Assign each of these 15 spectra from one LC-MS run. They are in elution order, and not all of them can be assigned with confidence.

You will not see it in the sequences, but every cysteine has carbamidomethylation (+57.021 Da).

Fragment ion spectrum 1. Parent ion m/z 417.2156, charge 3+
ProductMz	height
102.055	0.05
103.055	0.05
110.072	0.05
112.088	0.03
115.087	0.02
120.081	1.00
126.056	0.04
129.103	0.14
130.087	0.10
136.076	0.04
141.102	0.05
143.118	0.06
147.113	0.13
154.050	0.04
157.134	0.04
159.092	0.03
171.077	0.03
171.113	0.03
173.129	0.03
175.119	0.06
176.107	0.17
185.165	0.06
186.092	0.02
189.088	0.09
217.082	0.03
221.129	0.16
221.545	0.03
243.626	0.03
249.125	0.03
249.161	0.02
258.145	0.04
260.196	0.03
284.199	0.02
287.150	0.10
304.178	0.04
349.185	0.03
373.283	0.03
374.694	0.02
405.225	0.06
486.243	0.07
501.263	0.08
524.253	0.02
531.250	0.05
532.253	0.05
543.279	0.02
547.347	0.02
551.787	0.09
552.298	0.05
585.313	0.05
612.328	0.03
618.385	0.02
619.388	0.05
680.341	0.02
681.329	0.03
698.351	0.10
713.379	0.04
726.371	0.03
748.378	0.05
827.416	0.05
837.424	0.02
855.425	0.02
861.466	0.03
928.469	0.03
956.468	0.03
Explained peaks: 147.113 -> y1 | 698.351 -> y6 | 501.263 -> y8++ | 551.787 -> y9++ | 249.125 -> b2 | 552.298 -> b4 | 129.103 -> y1-H2O | 130.087 -> y1-NH3 | 258.145 -> y2-H2O | 680.341 -> y6-H2O | 681.329 -> y6-NH3 | 837.424 -> y7-NH3 | 543.279 -> y9-NH3++ | 956.468 -> b8-H2O | 221.129 -> a2 | 304.178 -> internal FR | 405.225 -> internal TFR | 102.055 -> immonium E | 112.088 -> immonium R-NH3 | 120.081 -> immonium F
Ranking:
1. FTFRPPNNEK	0.90

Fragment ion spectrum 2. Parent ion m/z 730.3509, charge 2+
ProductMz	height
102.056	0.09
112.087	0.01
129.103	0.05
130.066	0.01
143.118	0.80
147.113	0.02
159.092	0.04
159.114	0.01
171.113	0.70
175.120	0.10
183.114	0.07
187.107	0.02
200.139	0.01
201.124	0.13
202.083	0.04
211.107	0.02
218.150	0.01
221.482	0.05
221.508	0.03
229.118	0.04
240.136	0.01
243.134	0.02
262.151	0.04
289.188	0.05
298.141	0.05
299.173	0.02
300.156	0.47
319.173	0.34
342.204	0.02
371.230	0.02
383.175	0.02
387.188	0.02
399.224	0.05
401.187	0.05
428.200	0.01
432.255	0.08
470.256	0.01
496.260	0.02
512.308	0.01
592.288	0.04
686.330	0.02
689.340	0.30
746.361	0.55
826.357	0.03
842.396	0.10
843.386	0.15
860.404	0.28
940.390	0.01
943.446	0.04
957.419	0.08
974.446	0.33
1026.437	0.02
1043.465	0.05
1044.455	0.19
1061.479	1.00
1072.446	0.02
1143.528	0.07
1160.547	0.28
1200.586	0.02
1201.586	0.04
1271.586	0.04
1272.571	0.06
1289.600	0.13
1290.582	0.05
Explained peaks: 175.120 -> y1 | 262.151 -> y2 | 319.173 -> y3 | 432.255 -> y4 | 592.288 -> y5 | 689.340 -> y6 | 746.361 -> y7 | 860.404 -> y8 | 974.446 -> y9 | 1061.479 -> y10 | 1160.547 -> y11 | 1289.600 -> y12 | 171.113 -> b2 | 300.156 -> b3 | 399.224 -> b4 | 842.396 -> y8-H2O | 843.386 -> y8-NH3 | 957.419 -> y9-NH3 | 1043.465 -> y10-H2O | 1044.455 -> y10-NH3 | 1143.528 -> y11-NH3 | 1271.586 -> y12-H2O | 1272.571 -> y12-NH3 | 143.118 -> a2 | 371.230 -> a4 | 159.114 -> internal VS-CO | 187.107 -> internal VS | 201.124 -> internal Q[+0.9840]V-CO | 202.083 -> internal SN | 229.118 -> internal Q[+0.9840]V | 243.134 -> internal IQ[+0.9840] | 342.204 -> internal IQ[+0.9840]V | 112.087 -> immonium R-NH3
Ranking:
1. GIQ[+0.9840]VSNNGPCLGSR	0.99

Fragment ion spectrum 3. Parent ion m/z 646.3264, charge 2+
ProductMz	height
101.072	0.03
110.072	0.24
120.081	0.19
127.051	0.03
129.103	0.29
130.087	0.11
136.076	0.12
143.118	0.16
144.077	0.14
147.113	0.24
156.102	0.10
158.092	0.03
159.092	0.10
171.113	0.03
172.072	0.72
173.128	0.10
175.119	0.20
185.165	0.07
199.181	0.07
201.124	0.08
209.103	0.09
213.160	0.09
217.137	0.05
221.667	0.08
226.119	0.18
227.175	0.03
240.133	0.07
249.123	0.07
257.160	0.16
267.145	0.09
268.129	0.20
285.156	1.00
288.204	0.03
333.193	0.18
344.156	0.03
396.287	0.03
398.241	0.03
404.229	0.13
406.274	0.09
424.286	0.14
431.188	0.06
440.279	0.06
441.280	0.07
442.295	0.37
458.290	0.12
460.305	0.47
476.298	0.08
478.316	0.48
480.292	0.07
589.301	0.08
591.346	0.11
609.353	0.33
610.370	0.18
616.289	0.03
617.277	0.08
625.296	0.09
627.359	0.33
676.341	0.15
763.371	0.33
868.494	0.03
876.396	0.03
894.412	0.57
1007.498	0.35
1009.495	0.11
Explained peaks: 147.113 -> y1 | 333.193 -> y2 | 404.229 -> y3 | 676.341 -> y6 | 763.371 -> y7 | 894.412 -> y8 | 1007.498 -> y9 | 172.072 -> b2 | 285.156 -> b3 | 398.241 -> b4 | 129.103 -> y1-H2O | 130.087 -> y1-NH3 | 876.396 -> y8-H2O | 267.145 -> b3-H2O | 268.129 -> b3-NH3 | 144.077 -> a2 | 257.160 -> a3 | 143.118 -> internal GL-CO | 171.113 -> internal GL | 199.181 -> internal LI-CO | 227.175 -> internal LI | 344.156 -> internal SGQA | 101.072 -> immonium Q | 159.092 -> immonium W
Ranking:
1. NGLIMSSGQAWK	0.99

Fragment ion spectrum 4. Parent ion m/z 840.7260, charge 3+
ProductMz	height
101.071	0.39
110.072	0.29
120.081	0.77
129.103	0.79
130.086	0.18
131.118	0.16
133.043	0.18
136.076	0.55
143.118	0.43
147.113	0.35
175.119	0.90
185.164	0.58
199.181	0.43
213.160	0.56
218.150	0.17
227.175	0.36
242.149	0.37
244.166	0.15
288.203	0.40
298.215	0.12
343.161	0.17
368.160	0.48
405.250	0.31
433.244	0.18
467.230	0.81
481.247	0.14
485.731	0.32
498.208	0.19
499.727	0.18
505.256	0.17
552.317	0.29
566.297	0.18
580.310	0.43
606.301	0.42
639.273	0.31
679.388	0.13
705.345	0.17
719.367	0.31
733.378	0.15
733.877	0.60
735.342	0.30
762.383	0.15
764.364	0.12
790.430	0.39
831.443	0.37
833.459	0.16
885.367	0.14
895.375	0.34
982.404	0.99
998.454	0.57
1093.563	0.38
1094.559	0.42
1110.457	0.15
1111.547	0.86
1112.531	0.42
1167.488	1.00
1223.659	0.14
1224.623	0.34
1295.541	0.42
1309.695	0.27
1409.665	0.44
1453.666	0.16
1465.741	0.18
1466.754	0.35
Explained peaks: 175.119 -> y1 | 288.203 -> y2 | 505.256 -> y4 | 606.301 -> y5 | 735.342 -> y6 | 895.375 -> y7 | 982.404 -> y8 | 1110.457 -> y9 | 1167.488 -> y10 | 1295.541 -> y11 | 885.367 -> b7 | 998.454 -> b8 | 499.727 -> b8++ | 1111.547 -> b9 | 1224.623 -> b10 | 705.345 -> b12++ | 639.273 -> y11-H2O++ | 498.208 -> internal ICHS | 101.071 -> immonium Q | 110.072 -> immonium H | 133.043 -> immonium C(cam)
Ranking:
1. ICNICHSLLIQGQSCETCGIR picked at isotope +1	0.90

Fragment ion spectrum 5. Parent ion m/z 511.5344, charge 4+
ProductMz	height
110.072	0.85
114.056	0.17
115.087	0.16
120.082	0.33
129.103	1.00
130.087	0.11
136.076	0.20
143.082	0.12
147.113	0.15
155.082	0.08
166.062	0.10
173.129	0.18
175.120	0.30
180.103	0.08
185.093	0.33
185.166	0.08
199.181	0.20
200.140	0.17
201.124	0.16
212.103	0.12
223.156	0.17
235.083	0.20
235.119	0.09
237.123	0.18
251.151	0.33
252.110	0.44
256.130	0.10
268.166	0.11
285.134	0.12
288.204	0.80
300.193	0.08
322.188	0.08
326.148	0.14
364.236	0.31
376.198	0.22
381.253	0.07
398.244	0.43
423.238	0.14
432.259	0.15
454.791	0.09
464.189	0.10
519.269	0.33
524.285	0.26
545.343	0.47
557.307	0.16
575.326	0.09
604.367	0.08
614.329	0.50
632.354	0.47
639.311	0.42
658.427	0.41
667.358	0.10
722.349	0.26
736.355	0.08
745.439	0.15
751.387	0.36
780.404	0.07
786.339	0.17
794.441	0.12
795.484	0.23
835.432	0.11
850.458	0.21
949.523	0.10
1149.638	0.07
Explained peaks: 175.120 -> y1 | 288.204 -> y2 | 557.307 -> y5 | 614.329 -> y6 | 751.387 -> y7 | 376.198 -> y7++ | 850.458 -> y8 | 949.523 -> y9 | 1149.638 -> y11 | 575.326 -> y11++ | 794.441 -> y15++ | 667.358 -> b7 | 212.103 -> internal GPG | 300.193 -> internal SLV | 326.148 -> internal PNN | 110.072 -> immonium H
Ranking:
1. [+43.0058]-AAAAKPNNLSLVVHGPGDLR	0.99

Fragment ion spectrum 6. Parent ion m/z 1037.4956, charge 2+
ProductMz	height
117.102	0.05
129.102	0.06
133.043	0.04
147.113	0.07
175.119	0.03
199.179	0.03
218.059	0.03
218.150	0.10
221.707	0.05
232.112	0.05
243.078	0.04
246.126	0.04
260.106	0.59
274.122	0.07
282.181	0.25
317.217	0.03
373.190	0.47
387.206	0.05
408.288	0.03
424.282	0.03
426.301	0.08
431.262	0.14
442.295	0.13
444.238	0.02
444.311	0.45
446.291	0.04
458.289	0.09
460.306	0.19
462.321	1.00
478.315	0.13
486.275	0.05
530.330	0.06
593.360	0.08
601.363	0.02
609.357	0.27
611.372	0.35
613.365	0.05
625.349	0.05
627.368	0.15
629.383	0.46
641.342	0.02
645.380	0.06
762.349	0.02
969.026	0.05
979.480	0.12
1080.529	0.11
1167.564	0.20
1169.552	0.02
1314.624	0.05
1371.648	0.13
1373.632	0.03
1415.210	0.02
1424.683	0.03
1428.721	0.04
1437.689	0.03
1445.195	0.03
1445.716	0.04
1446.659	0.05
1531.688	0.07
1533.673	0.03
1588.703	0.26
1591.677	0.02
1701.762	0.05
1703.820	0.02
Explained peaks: 147.113 -> y1 | 218.150 -> y2 | 979.480 -> y10 | 1080.529 -> y11 | 1167.564 -> y12 | 1314.624 -> y13 | 1371.648 -> y14 | 1531.688 -> y15 | 1588.703 -> y16 | 260.106 -> b2 | 373.190 -> b3 | 486.275 -> b4 | 129.102 -> y1-H2O | 232.112 -> a2 | 387.206 -> internal CLL | 133.043 -> immonium C(cam)
Ranking:
1. VCLLGCGFSTGYGAAINN[+0.9840]AK	0.65
2. VCLLGCGFSTGYGAAIN[+0.9840]NAK	0.35

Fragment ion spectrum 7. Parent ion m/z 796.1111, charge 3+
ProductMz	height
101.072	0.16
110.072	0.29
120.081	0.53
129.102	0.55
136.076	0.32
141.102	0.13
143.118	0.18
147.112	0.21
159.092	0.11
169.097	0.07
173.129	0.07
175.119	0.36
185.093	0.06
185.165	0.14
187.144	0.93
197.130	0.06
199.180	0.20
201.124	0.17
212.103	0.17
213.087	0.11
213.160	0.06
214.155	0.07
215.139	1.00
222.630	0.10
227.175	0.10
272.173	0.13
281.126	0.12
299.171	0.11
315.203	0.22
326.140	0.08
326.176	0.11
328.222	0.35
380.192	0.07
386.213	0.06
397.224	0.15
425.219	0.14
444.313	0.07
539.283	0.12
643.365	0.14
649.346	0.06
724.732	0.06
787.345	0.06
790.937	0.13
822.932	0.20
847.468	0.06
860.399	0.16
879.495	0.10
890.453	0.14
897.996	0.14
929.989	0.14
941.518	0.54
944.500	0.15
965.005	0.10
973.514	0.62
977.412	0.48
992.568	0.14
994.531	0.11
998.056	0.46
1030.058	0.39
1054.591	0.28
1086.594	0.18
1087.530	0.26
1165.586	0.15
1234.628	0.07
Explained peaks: 175.119 -> y1 | 643.365 -> y5 | 879.495 -> y7 | 992.568 -> y8 | 929.989 -> y15++ | 973.514 -> y16++ | 1030.058 -> y17++ | 1086.594 -> y18++ | 724.732 -> y18+++ | 215.139 -> b2 | 328.222 -> b3 | 822.932 -> b14++ | 897.996 -> y15-CH4SO++ | 965.005 -> y16-NH3++ | 998.056 -> y17-CH4SO++ | 1054.591 -> y18-CH4SO++ | 197.130 -> b2-H2O | 187.144 -> a2 | 173.129 -> internal IS-CO | 199.180 -> internal LL-CO | 201.124 -> internal IS | 227.175 -> internal LL | 110.072 -> immonium H | 120.081 -> immonium F
Ranking:
1. TLLISTLHRPM[+15.9949]DLHVFHALR	0.90

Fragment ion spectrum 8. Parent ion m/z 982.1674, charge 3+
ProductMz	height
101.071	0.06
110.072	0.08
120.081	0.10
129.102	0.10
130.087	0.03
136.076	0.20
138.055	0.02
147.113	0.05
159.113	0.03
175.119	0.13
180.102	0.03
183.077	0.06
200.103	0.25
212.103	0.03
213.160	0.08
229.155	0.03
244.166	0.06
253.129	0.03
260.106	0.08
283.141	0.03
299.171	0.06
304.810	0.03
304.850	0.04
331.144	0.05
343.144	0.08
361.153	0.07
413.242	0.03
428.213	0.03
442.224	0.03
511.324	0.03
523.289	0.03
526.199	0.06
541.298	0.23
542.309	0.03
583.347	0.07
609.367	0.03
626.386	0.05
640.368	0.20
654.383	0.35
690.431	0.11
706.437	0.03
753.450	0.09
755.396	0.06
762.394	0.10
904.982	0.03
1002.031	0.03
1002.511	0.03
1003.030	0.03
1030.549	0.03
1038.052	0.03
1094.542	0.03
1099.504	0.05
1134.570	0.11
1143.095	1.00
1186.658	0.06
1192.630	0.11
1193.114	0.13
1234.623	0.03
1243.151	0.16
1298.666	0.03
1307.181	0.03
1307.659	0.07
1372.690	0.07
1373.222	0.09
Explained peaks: 175.119 -> y1 | 690.431 -> y6 | 1030.549 -> y9 | 1186.658 -> y10 | 755.396 -> y13++ | 904.982 -> y15++ | 1002.031 -> y17++ | 1094.542 -> y19++ | 1143.095 -> y20++ | 1192.630 -> y21++ | 1243.151 -> y22++ | 1307.181 -> y23++ | 1372.690 -> y24++ | 200.103 -> b2 | 331.144 -> b3 | 1134.570 -> y20-NH3++ | 1234.623 -> y22-NH3++ | 1298.666 -> y23-NH3++ | 183.077 -> b2-NH3 | 212.103 -> internal PN | 260.106 -> internal QM | 283.141 -> internal PNA | 343.144 -> internal MQT-H2O | 361.153 -> internal MQT | 101.071 -> immonium Q | 110.072 -> immonium H | 120.081 -> immonium F
Ranking:
1. AQMQTVPNAGHWIHADRPQDFIAAIR picked at isotope +1	0.90

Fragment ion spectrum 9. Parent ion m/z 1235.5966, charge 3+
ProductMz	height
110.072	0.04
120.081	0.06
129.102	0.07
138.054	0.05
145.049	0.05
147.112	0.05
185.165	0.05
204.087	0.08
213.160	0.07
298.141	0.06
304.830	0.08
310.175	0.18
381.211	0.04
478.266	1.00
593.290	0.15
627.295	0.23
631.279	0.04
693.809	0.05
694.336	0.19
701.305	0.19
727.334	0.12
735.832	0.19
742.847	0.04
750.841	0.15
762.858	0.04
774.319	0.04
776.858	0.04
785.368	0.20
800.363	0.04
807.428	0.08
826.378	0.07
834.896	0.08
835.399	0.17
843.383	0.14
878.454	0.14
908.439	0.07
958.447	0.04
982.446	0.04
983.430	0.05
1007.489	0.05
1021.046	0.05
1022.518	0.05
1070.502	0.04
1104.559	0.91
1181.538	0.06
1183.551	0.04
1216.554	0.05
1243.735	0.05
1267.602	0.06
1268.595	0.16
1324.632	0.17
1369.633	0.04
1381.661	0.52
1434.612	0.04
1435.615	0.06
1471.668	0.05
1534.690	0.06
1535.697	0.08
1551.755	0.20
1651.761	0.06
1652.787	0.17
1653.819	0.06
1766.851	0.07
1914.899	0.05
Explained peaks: 147.112 -> y1 | 310.175 -> y2 | 381.211 -> y3 | 478.266 -> y4 | 593.290 -> y5 | 694.336 -> y6 | 807.428 -> y7 | 878.454 -> y8 | 1007.489 -> y9 | 1104.559 -> y10 | 1267.602 -> y11 | 1324.632 -> y12 | 1381.661 -> y13 | 1551.755 -> y15 | 1652.787 -> y16 | 1766.851 -> y17 | 129.102 -> y1-H2O | 627.295 -> internal PEAITD | 110.072 -> immonium H | 120.081 -> immonium F
Ranking:
1. [+42.0106]-M[+15.9949]KGYSFGHPSSVAGEVVFNTGLGGYPEAITDPAYK	0.90

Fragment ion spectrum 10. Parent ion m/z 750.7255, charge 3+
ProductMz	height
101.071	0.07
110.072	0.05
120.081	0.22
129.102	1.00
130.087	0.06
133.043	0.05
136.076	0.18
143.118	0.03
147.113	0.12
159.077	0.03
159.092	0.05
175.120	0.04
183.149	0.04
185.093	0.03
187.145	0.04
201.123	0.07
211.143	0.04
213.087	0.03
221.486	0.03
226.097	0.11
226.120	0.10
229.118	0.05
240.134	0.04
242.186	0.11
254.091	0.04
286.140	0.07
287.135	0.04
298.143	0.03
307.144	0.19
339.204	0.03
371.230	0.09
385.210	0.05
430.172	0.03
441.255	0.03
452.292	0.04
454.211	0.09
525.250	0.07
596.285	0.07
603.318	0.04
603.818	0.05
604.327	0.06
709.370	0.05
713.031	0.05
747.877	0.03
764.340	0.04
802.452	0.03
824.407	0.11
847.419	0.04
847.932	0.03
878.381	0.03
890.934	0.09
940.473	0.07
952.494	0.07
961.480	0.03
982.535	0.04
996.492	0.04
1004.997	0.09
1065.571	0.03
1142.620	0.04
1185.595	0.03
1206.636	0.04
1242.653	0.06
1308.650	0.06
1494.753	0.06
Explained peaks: 147.113 -> y1 | 307.144 -> y2 | 454.211 -> y3 | 525.250 -> y4 | 596.285 -> y5 | 709.370 -> y6 | 824.407 -> y7 | 952.494 -> y8 | 1065.571 -> y9 | 1308.650 -> y11 | 1494.753 -> y12 | 747.877 -> y12++ | 847.419 -> y14++ | 890.934 -> y15++ | 940.473 -> y16++ | 1004.997 -> y17++ | 713.031 -> y18+++ | 242.186 -> b2 | 371.230 -> b3 | 1185.595 -> b10 | 129.102 -> y1-H2O | 130.087 -> y1-NH3 | 996.492 -> y17-NH3++ | 452.292 -> b4-H2O | 287.135 -> internal SAQ | 430.172 -> internal QWD | 101.071 -> immonium Q | 120.081 -> immonium F | 133.043 -> immonium C(cam) | 159.092 -> immonium W
Ranking:
1. IKEVSAQWDQLKDLAAFCK	0.99

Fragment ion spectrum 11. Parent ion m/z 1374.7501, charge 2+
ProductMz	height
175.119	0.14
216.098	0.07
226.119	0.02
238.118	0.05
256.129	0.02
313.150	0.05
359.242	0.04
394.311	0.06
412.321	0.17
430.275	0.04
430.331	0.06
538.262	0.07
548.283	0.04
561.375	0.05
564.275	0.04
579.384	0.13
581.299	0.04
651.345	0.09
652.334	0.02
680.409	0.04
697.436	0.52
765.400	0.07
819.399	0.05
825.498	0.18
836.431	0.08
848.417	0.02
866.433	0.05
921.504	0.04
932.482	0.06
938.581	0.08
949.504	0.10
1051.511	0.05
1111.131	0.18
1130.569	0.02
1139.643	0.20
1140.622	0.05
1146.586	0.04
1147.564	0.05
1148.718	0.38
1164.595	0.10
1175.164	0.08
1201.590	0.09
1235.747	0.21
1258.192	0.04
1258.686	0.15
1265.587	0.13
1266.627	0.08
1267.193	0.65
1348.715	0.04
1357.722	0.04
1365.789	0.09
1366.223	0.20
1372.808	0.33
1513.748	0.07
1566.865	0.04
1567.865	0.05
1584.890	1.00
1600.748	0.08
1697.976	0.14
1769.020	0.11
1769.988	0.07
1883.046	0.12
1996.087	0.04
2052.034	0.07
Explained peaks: 175.119 -> y1 | 359.242 -> y3 | 430.275 -> y4 | 697.436 -> y7 | 825.498 -> y8 | 938.581 -> y9 | 1148.718 -> y11 | 1235.747 -> y12 | 1372.808 -> y13 | 1584.890 -> y15 | 1697.976 -> y16 | 1769.020 -> y17 | 1883.046 -> y18 | 1111.131 -> y21++ | 1139.643 -> y22++ | 1175.164 -> y23++ | 1267.193 -> y25++ | 216.098 -> b2 | 313.150 -> b3 | 866.433 -> b9 | 1051.511 -> b11 | 1164.595 -> b12 | 1513.748 -> b15 | 1600.748 -> b16 | 2052.034 -> b20 | 680.409 -> y7-NH3 | 1566.865 -> y15-H2O | 1567.865 -> y15-NH3 | 1258.192 -> y25-H2O++ | 1258.686 -> y25-NH3++ | 848.417 -> b9-H2O | 1146.586 -> b12-H2O | 1147.564 -> b12-NH3 | 1366.223 -> prec-NH3++ | 226.119 -> internal QP | 238.118 -> internal PSA-H2O | 256.129 -> internal PSA | 538.262 -> internal PSAGPQ
Ranking:
1. SQPSAGPQLNALPDHSPLLQPGLAALR	0.99

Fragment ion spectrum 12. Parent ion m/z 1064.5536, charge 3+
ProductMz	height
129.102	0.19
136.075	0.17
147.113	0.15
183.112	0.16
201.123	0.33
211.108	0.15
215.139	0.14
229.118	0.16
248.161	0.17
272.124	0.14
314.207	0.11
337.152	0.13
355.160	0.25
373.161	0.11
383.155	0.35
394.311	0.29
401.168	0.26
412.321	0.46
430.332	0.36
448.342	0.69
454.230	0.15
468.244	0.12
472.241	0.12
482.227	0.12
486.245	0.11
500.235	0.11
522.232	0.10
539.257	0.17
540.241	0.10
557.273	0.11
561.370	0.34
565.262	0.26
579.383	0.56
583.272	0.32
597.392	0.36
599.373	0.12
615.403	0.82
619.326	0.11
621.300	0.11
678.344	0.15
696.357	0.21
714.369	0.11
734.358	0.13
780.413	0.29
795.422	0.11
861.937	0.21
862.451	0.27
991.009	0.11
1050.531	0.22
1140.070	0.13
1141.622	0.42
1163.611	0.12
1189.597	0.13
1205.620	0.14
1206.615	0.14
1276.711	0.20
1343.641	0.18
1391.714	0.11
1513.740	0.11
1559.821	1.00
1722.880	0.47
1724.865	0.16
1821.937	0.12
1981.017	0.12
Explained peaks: 147.113 -> y1 | 248.161 -> y2 | 619.326 -> y5 | 734.358 -> y6 | 862.451 -> y7 | 1050.531 -> y9 | 1163.611 -> y10 | 1276.711 -> y11 | 1391.714 -> y12 | 696.357 -> y12++ | 1559.821 -> y14 | 780.413 -> y14++ | 1722.880 -> y15 | 861.937 -> y15++ | 1821.937 -> y16 | 1140.070 -> y21++ | 1189.597 -> y22++ | 229.118 -> b2 | 401.168 -> b4 | 500.235 -> b5 | 714.369 -> b7 | 129.102 -> y1-H2O | 211.108 -> b2-H2O | 383.155 -> b4-H2O | 482.227 -> b5-H2O | 583.272 -> b6-H2O | 795.422 -> b8-H2O | 1513.740 -> b29-H2O++ | 201.123 -> a2 | 472.241 -> a5 | 215.139 -> internal TI | 272.124 -> internal VGD | 314.207 -> internal VTI | 136.075 -> immonium Y
Ranking:
1. EVGDVTIVVNNAGTVYPADLLSTKDEEITK picked at isotope +1	0.90

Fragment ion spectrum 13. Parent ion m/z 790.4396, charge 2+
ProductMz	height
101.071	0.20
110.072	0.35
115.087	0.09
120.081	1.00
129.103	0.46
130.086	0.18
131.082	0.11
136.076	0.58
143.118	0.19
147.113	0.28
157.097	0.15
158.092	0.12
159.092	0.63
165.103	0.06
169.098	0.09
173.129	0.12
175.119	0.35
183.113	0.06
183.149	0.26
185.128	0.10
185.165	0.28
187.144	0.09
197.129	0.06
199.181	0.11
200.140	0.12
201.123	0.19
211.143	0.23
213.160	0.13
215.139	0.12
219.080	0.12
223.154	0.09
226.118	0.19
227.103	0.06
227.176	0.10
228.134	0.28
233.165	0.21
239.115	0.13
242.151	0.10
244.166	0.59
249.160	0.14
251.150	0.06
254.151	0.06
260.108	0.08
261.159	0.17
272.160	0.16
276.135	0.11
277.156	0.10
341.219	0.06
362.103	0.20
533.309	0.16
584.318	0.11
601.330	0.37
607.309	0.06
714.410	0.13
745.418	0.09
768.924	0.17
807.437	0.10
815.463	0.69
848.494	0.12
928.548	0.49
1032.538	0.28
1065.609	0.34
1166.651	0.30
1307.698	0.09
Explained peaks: 175.119 -> y1 | 601.330 -> y5 | 714.410 -> y6 | 815.463 -> y7 | 928.548 -> y8 | 1065.609 -> y9 | 533.309 -> y9++ | 1166.651 -> y10 | 157.097 -> b1 | 228.134 -> b2 | 158.092 -> y1-NH3 | 129.103 -> a1 | 200.140 -> a2 | 110.072 -> immonium H | 159.092 -> immonium W
Ranking:
1. [+43.0058]-IAWTHITIPESLR	0.90

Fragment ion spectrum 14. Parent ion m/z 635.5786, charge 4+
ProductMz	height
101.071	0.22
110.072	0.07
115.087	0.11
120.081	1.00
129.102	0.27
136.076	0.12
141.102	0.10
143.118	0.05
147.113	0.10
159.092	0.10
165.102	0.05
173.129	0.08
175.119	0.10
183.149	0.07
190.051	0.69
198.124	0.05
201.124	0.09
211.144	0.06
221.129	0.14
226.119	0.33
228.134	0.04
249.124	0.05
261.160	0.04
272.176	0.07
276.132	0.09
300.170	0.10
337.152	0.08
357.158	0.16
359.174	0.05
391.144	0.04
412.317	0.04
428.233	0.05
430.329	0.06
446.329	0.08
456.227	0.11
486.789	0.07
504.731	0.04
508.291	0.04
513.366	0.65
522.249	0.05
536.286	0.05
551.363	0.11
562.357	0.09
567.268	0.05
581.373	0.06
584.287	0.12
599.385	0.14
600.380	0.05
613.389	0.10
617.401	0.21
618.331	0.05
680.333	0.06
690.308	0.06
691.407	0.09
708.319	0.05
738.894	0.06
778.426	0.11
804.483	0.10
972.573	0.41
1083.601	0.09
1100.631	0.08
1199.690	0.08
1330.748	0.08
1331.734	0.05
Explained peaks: 147.113 -> y1 | 562.357 -> y5 | 691.407 -> y6 | 804.483 -> y7 | 972.573 -> y9 | 486.789 -> y9++ | 1100.631 -> y10 | 1199.690 -> y11 | 1330.748 -> y12 | 778.426 -> y14++ | 300.170 -> b2 | 708.319 -> b5 | 129.102 -> y1-H2O | 1083.601 -> y10-NH3 | 690.308 -> b5-H2O | 272.176 -> a2 | 357.158 -> internal PQM | 359.174 -> internal QMV | 456.227 -> internal PQMV | 584.287 -> internal PQMVQ | 101.071 -> immonium Q | 120.081 -> immonium F | 159.092 -> immonium W
Ranking:
1. LWCTFFQPQMVQPALESSLKK picked at isotope +1	0.90

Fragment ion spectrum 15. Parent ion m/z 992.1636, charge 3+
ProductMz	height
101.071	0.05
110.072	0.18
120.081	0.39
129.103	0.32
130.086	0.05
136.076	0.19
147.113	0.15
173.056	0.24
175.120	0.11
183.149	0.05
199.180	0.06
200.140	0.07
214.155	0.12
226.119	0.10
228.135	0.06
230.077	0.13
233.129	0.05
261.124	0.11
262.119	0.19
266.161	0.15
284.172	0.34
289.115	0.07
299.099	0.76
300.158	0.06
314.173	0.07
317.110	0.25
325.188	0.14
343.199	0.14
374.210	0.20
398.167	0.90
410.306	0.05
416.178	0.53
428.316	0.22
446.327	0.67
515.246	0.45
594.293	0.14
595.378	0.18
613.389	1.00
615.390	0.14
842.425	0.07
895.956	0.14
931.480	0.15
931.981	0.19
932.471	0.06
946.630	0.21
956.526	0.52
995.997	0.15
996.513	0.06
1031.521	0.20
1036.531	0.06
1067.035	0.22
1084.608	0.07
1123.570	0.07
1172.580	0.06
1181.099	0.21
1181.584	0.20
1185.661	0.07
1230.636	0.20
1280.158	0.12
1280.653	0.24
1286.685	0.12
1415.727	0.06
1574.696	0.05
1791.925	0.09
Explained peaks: 147.113 -> y1 | 284.172 -> y2 | 956.526 -> y8 | 1084.608 -> y9 | 1185.661 -> y10 | 895.956 -> y16++ | 931.480 -> y17++ | 995.997 -> y18++ | 1031.521 -> y19++ | 1067.035 -> y20++ | 1123.570 -> y21++ | 1181.099 -> y22++ | 1280.158 -> y24++ | 173.056 -> b1 | 230.077 -> b2 | 317.110 -> b3 | 416.178 -> b4 | 515.246 -> b5 | 842.425 -> b8 | 129.103 -> y1-H2O | 130.086 -> y1-NH3 | 266.161 -> y2-H2O | 1172.580 -> y22-NH3++ | 299.099 -> b3-H2O | 398.167 -> b4-H2O | 289.115 -> a3 | 262.119 -> internal NF | 300.158 -> internal DLA | 314.173 -> internal VVD | 343.199 -> internal GSVV | 110.072 -> immonium H | 120.081 -> immonium F | 136.076 -> immonium Y | 931.981 -> y17++ isotope | 1280.653 -> y24++ isotope
Ranking:
1. [+43.0058]-EGSVVVDLAAEAGGNFETTKPGELYIHK	0.99

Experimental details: The origin of the sample is Homo sapiens. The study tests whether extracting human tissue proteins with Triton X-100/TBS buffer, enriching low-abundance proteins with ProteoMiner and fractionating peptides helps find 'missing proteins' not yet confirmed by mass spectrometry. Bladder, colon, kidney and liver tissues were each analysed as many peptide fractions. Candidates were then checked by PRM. Sample details: material: liver tissue; method: LC-MS/MS, Q Exactive HF. Digestion protease: trypsin. Method used for fragmentation: HCD.